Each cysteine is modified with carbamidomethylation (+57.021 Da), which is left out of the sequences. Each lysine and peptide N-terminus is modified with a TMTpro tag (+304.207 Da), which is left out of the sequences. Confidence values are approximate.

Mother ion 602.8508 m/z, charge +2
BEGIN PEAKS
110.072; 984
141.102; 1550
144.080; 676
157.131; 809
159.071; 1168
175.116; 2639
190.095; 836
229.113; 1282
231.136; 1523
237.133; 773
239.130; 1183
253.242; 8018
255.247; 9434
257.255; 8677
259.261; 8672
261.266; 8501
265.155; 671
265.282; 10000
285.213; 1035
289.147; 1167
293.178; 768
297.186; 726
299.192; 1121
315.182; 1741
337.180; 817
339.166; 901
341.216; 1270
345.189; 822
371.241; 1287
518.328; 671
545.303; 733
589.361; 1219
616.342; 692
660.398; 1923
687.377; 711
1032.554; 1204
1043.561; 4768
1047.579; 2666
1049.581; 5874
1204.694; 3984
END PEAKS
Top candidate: NVAALQER 90%
Molecular formula: C45[13C]7H90N14[15N]2O16; Precursor mass error: -2.1 ppm; Intensity explained: 12%; Bond coverage: 4 of 7
Peak labels:
- 175.12: y1
- 518.33: b2
- 545.30: y4
- 589.36: b3
- 616.34: y5
- 660.40: b4
- 687.38: y6
- 1204.69: precursor

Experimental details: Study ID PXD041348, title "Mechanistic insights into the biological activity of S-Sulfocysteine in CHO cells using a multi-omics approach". Material from Cricetulus griseus was analysed. Sample details: run type: fraction series; strain: CHO-K1 GS; material: cells; extract: tryptic peptides, high pH reversed-phase fraction; fraction: fraction 2. The sample was digested using trypsin. The measurements were made on timsTOF Pro.